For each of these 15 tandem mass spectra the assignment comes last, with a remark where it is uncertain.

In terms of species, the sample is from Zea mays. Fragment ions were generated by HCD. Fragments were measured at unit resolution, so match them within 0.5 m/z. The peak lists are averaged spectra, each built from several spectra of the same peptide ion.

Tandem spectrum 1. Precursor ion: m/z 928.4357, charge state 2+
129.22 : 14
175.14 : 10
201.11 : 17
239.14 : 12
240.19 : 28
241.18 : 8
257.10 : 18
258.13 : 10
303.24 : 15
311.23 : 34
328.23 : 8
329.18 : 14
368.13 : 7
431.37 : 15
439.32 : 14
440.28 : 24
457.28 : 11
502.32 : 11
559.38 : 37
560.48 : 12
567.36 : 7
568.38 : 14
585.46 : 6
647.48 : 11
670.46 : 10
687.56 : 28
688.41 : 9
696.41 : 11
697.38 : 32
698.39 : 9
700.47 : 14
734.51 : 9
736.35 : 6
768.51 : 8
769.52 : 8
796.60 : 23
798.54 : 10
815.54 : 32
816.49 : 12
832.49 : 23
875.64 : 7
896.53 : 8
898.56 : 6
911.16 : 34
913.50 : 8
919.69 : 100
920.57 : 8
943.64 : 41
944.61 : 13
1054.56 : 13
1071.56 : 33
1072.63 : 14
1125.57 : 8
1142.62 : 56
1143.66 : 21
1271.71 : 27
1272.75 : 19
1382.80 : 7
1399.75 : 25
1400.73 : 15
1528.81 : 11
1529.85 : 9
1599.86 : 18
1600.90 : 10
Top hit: QQAEQEAQQQQGAQQR [almost certain]
Assignments:
175.14 y1+
303.24 y2+
431.37 y3+
502.32 y4+
559.38 y5+
687.56 y6+
815.54 y7+
943.64 y8+
1071.56 y9+
1142.62 y10+
1271.71 y11+
1399.75 y12+
700.47 y12++
1528.81 y13+
1599.86 y14+
257.10 b2+
328.23 b3+
457.28 b4+
585.46 b5+
913.50 b8+
670.46 y6-NH3+
798.54 y7-NH3+
1054.56 y9-NH3+
1125.57 y10-NH3+
1382.80 y12-NH3+
239.14 b2-H2O+
240.19 b2-NH3+
311.23 b3-NH3+
439.32 b4-H2O+
440.28 b4-NH3+
567.36 b5-H2O+
568.38 b5-NH3+
696.41 b6-H2O+
697.38 b6-NH3+
768.51 b7-NH3+
896.53 b8-NH3+
919.69 precursor-H2O++
560.48 y5+ M+1
688.41 y6+ M+1
698.39 b6-NH3+ M+1
816.49 y7+ M+1
944.61 y8+ M+1
1072.63 y9+ M+1
1143.66 y10+ M+1
1272.75 y11+ M+1
1400.73 y12+ M+1
1529.85 y13+ M+1
1600.90 y14+ M+1

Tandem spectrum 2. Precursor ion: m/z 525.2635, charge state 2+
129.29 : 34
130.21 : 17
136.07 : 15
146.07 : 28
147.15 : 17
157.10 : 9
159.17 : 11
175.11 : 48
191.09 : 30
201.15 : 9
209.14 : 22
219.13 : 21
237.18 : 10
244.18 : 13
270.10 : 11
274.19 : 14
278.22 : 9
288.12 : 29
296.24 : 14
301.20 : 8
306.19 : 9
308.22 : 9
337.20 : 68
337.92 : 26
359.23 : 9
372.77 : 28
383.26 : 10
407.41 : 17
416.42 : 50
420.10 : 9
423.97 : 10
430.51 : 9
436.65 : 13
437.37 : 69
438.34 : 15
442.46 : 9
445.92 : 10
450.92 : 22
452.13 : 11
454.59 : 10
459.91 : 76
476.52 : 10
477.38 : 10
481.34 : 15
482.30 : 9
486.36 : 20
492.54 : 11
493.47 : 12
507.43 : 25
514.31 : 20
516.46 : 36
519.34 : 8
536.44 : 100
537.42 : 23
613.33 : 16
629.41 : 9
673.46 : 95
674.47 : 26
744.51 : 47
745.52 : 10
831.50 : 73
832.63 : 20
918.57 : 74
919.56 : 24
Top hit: MSSAHVYVR [almost certain]
Assignments:
175.11 y1+
274.19 y2+
437.37 y3+
536.44 y4+
673.46 y5+
337.20 y5++
744.51 y6+
372.77 y6++
831.50 y7+
416.42 y7++
918.57 y8+
459.91 y8++
219.13 b2+
306.19 b3+
514.31 b5+
613.33 b6+
519.34 y4-NH3+
201.15 b2-H2O+
288.12 b3-H2O+
359.23 b4-H2O+
191.09 a2+
278.22 a3+
516.46 precursor-H2O++
136.07 Y immonium
438.34 y3+ M+1
537.42 y4+ M+1
674.47 y5+ M+1
745.52 y6+ M+1
832.63 y7+ M+1
919.56 y8+ M+1

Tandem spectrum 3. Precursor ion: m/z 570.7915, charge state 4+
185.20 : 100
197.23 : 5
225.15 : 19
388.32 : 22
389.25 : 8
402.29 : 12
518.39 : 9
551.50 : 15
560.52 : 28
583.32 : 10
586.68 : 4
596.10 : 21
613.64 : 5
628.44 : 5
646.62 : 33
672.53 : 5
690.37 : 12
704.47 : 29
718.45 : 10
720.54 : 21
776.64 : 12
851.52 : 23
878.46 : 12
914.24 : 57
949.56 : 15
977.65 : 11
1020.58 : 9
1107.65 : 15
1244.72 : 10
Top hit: LVLQC(cam)VEGHHSAVFGEELQK [highly likely]
Assignments:
388.32 y3+
949.56 y8+
1020.58 y9+
1107.65 y10+
1244.72 y11+
914.24 y16++
690.37 y18+++
628.44 y5-H2O+
185.20 a2+
646.62 y5+ or y17-H2O+++
389.25 y3+ M+1

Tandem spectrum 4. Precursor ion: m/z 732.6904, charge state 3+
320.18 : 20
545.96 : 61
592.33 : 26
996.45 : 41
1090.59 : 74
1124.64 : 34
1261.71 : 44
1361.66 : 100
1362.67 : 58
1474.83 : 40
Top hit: NSYDEILTGLGRPGGGEEFGK [about even]
Assignments:
1090.59 y11+
545.96 y11++
1361.66 y14+
1474.83 y15+
592.33 y5-NH3+ or b5-NH3+
1362.67 y14+ M+1

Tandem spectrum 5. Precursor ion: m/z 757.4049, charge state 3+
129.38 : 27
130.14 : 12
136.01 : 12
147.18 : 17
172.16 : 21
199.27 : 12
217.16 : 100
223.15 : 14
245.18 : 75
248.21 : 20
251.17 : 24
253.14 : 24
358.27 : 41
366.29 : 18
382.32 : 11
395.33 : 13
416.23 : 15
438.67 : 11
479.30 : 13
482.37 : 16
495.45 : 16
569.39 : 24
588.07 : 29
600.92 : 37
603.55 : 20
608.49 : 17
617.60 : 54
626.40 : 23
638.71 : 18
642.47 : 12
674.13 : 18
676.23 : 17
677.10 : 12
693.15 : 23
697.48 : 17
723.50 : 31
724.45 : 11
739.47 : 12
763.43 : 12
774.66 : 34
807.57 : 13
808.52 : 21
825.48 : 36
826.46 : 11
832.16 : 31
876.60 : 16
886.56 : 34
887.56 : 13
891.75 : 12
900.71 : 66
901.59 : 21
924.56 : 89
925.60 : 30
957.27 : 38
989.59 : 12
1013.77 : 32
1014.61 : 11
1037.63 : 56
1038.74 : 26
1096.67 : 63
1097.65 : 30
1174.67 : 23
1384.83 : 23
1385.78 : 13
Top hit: MIILHDYPLHIVQQSSFTK [almost certain]
Assignments:
147.18 y1+
248.21 y2+
395.33 y3+
482.37 y4+
569.39 y5+
697.48 y6+
825.48 y7+
924.56 y8+
1037.63 y9+
1174.67 y10+
588.07 y10++
1384.83 y12+
693.15 y12++
774.66 y13++
832.16 y14++
900.71 y15++
600.92 y15+++
957.27 y16++
638.71 y16+++
1013.77 y17++
676.23 y17+++
245.18 b2+
358.27 b3+
886.56 b7+
1096.67 b9+
617.60 b10++
674.13 b11++
626.40 b16+++
807.57 y7-H2O+
808.52 y7-NH3+
891.75 y15-H2O++
217.16 a2+
608.49 b5+ or b10-H2O++
723.50 b6+ or b12++
136.01 Y immonium
826.46 y7+ M+1
887.56 b7+ M+1
925.60 y8+ M+1
1038.74 y9+ M+1
1097.65 b9+ M+1
1385.78 y12+ M+1

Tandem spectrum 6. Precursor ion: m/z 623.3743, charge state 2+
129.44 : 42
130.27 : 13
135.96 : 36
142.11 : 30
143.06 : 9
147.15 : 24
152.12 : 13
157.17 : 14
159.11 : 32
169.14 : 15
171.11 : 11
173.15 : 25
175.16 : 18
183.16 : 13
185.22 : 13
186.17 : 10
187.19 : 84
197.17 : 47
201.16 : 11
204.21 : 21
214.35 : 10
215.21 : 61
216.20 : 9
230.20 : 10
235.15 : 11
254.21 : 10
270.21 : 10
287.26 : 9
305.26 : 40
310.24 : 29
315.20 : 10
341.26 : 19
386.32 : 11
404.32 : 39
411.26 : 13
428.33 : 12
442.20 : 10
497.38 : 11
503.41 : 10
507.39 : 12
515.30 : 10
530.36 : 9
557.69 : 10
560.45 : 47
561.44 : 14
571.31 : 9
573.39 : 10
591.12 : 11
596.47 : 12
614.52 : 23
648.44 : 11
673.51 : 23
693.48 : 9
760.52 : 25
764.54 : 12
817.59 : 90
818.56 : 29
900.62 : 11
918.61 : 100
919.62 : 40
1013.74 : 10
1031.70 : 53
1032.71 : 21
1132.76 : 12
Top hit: LTLTGSIGVVTGK [almost certain]
Assignments:
147.15 y1+
204.21 y2+
305.26 y3+
404.32 y4+
503.41 y5+
560.45 y6+
673.51 y7+
760.52 y8+
817.59 y9+
918.61 y10+
1031.70 y11+
1132.76 y12+
215.21 b2+
573.39 b6+
287.26 y3-H2O+
386.32 y4-H2O+
900.62 y10-H2O+
197.17 b2-H2O+
310.24 b3-H2O+
411.26 b4-H2O+
187.19 a2+
614.52 precursor-H2O++
561.44 y6+ M+1
818.56 y9+ M+1
919.62 y10+ M+1
1032.71 y11+ M+1

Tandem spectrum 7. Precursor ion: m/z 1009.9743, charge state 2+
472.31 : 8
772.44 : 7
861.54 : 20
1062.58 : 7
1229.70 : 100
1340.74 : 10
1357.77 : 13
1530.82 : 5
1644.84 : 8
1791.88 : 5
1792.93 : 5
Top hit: QVFDGDQPAAETTAEAVNR [highly likely]
Assignments:
861.54 y8+
1229.70 y12+
1357.77 y13+
1644.84 y16+
1791.88 y17+
1340.74 y13-NH3+
472.31 b4-H2O+
772.44 b7-H2O+
1792.93 y17+ M+1

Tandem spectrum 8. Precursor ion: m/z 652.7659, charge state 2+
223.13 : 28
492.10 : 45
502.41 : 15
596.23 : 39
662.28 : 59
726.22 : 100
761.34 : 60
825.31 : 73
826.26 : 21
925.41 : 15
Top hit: NDSYVM(ox)SAC(cam)GGK [highly likely]
Assignments:
492.10 y5+
726.22 y7+
825.31 y8+
596.23 y11++
826.26 y8+ M+1

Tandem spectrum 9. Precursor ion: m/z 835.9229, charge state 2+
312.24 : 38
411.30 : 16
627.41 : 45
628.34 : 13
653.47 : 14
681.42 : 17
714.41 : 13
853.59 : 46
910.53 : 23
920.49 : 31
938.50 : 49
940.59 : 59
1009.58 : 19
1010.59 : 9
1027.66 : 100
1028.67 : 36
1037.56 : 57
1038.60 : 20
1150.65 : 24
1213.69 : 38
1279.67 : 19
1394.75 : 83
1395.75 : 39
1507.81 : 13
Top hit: QLSEWSSHVLEDLK [highly likely]
Assignments:
853.59 y7+
940.59 y8+
1027.66 y9+
1213.69 y10+
1009.58 y9-H2O+
312.24 b3-NH3+
627.41 b5-NH3+
714.41 b6-NH3+
938.50 b8-NH3+
1037.56 b9-NH3+
1150.65 b10-NH3+
1279.67 b11-NH3+
1394.75 b12-NH3+
1507.81 b13-NH3+
628.34 b5-NH3+ M+1
1010.59 y9-H2O+ M+1
1028.67 y9+ M+1
1038.60 b9-NH3+ M+1
1395.75 b12-NH3+ M+1

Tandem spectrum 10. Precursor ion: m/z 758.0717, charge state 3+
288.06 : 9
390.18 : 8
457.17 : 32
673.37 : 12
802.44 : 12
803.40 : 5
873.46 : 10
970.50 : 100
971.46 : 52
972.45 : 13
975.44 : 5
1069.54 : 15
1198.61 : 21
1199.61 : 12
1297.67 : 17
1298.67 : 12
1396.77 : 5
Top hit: (ac)-MLAVFSGQVVEVPAELVAAGSR [highly likely]
Assignments:
390.18 y4+
673.37 y7+
802.44 y8+
873.46 y9+
970.50 y10+
1069.54 y11+
1198.61 y12+
1297.67 y13+
1396.77 y14+
457.17 b4+
975.44 b9+
803.40 y8+ M+1
971.46 y10+ M+1
1199.61 y12+ M+1
1298.67 y13+ M+1

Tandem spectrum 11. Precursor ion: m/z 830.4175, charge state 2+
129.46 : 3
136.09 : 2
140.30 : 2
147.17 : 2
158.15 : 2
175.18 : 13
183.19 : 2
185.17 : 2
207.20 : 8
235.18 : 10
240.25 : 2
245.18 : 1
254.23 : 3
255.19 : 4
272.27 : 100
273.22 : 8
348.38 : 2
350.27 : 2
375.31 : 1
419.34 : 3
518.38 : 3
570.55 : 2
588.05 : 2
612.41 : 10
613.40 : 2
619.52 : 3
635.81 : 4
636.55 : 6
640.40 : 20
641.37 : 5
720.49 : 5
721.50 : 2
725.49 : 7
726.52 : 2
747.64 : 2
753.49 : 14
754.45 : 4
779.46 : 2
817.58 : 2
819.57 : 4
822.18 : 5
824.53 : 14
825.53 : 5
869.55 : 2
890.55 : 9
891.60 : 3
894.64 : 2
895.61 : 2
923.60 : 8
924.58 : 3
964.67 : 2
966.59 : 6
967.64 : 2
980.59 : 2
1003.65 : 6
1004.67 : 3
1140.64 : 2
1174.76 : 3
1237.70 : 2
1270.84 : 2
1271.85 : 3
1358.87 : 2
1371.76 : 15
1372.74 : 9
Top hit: QFFPHLAVGFEDPR [almost certain]
Assignments:
175.18 y1+
272.27 y2+
720.49 y6+
819.57 y7+
890.55 y8+
1003.65 y9+
1140.64 y10+
619.52 y11++
254.23 y2-H2O+
255.19 y2-NH3+
640.40 b5-NH3+
753.49 b6-NH3+
824.53 b7-NH3+
923.60 b8-NH3+
980.59 b9-NH3+
1371.76 b12-NH3+
641.37 b5-NH3+ M+1
721.50 y6+ M+1
754.45 b6-NH3+ M+1
825.53 b7-NH3+ M+1
891.60 y8+ M+1
924.58 b8-NH3+ M+1
1004.67 y9+ M+1
1372.74 b12-NH3+ M+1

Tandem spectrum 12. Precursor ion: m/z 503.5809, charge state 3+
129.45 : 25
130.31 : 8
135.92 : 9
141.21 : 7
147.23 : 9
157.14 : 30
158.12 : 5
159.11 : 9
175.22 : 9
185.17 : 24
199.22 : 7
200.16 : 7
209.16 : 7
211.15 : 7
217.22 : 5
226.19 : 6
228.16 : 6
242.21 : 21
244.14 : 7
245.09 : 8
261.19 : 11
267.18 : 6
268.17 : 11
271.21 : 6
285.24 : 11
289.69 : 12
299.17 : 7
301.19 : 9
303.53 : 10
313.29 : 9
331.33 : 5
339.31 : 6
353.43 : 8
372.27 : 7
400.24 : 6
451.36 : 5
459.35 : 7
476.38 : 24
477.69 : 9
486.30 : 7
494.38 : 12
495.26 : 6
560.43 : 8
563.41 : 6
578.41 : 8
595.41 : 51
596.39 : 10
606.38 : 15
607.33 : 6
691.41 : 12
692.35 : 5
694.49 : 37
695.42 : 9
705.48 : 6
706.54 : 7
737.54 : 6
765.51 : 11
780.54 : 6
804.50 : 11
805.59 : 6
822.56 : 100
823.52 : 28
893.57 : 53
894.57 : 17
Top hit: PAHYHVLWDENK [highly likely]
Assignments:
147.23 y1+
261.19 y2+
691.41 y5+
804.50 y6+
706.54 y11++
606.38 b5+
705.48 b6+
353.43 b6++
560.43 b9++
372.27 y3-H2O+
451.36 b4-H2O+
141.21 a2+
135.92 Y immonium
159.11 W immonium
607.33 b5+ M+1
692.35 y5+ M+1
805.59 y6+ M+1

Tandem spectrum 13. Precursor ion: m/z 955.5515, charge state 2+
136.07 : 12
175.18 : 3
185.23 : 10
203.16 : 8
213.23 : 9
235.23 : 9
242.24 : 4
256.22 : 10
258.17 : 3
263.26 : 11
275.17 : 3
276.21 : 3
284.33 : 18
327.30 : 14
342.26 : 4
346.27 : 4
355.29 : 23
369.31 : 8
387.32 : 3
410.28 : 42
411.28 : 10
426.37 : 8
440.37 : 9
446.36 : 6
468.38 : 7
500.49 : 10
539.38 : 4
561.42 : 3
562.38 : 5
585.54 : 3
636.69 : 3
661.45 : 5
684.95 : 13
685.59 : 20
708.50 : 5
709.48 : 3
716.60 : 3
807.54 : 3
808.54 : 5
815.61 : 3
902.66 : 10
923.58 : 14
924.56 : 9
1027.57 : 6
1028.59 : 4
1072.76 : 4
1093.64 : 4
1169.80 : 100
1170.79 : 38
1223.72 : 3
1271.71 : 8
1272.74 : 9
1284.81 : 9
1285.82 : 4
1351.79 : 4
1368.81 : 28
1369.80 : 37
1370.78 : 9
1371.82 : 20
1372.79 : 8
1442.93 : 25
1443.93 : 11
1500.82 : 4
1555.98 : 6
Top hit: LVAAIASDPGLSVTDLVLR [almost certain]
Assignments:
175.18 y1+
387.32 y3+
500.49 y4+
716.60 y6+
815.61 y7+
902.66 y8+
1072.76 y10+
1169.80 y11+
585.54 y11++
1284.81 y12+
1371.82 y13+
1442.93 y14+
1555.98 y15+
213.23 b2+
284.33 b3+
355.29 b4+
468.38 b5+
539.38 b6+
369.31 y3-H2O+
185.23 a2+
256.22 a3+
327.30 a4+
440.37 a5+
1170.79 y11+ M+1
1285.82 y12+ M+1
1372.79 y13+ M+1
1443.93 y14+ M+1

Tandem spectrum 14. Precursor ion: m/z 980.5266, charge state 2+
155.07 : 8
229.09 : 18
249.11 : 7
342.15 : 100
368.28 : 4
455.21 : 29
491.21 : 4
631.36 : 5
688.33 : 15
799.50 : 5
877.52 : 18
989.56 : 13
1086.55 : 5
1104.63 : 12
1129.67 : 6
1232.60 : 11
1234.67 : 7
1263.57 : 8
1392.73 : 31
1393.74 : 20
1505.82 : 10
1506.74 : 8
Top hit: LLDLLC(cam)ENLGLEPGYLK [highly likely]
Assignments:
989.56 y9+
1232.60 y11+
1392.73 y12+
1505.82 y13+
342.15 b3+
455.21 b4+
688.33 y6-H2O+
1086.55 y10-NH3+
1393.74 y12+ M+1
1506.74 y13+ M+1

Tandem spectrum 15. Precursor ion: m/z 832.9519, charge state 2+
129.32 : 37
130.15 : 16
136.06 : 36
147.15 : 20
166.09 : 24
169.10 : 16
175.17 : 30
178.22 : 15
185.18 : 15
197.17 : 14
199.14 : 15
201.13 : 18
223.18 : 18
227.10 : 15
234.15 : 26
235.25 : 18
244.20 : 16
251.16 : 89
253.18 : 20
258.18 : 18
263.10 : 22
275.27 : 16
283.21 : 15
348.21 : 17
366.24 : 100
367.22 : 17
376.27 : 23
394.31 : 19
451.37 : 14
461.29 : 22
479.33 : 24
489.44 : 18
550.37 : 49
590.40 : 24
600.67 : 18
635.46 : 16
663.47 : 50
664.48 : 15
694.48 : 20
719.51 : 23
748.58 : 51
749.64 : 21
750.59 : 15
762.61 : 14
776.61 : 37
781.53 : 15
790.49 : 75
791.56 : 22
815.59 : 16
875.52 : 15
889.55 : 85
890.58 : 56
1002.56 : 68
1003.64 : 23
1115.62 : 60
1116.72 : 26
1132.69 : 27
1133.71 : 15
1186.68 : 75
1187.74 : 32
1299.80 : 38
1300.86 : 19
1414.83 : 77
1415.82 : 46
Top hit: LHDIALLVAEEASQR [almost certain]
Assignments:
175.17 y1+
590.40 y5+
719.51 y6+
790.49 y7+
889.55 y8+
1002.56 y9+
1115.62 y10+
1186.68 y11+
1299.80 y12+
1414.83 y13+
251.16 b2+
366.24 b3+
479.33 b4+
550.37 b5+
663.47 b6+
875.52 b8+
234.15 b2-NH3+
348.21 b3-H2O+
223.18 a2+
451.37 a4+
635.46 a6+
461.29 y4+ or b4-H2O+
776.61 b7+ or y14++
367.22 b3+ M+1
664.48 b6+ M+1
791.56 y7+ M+1
890.58 y8+ M+1
1003.64 y9+ M+1
1116.72 y10+ M+1
1187.74 y11+ M+1
1300.86 y12+ M+1
1415.82 y13+ M+1